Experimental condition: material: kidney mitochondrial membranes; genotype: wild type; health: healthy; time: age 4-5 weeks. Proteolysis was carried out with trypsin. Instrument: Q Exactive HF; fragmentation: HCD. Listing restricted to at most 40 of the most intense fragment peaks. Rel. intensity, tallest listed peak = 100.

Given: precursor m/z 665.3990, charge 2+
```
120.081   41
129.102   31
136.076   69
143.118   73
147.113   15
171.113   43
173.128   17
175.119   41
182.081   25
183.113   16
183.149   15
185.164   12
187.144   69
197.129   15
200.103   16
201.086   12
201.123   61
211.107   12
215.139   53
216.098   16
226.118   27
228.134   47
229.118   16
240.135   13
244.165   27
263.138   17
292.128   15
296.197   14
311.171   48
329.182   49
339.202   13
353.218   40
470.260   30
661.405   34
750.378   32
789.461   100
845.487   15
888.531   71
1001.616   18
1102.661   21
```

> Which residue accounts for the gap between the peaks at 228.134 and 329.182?
Peak-to-peak difference 101.048; matches threonine (T), residue mass 101.048.

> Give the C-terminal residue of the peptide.
Arginine, R.

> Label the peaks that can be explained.
m/z 175.119: y1 +R
m/z 661.405: y5
m/z 789.461: y7 +GA
m/z 888.531: y8 +V
m/z 1001.616: y9 +L
m/z 1102.661: y10 +T
m/z 228.134: b2 +IN
m/z 329.182: b3 +T
m/z 211.107: b2-NH3
m/z 311.171: b3-H2O
m/z 226.118: int(GAP)
m/z 339.202: int(GAPI)
m/z 136.076: immonium Y

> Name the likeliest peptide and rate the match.
INTLVGAPIIYR
Confidence: firm

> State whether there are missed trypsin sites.
No missed cleavages.

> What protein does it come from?
Acyl-coenzyme A synthetase ACSM2, mitochondrial (Acsm2, Q8K0L3), residues 306 to 317.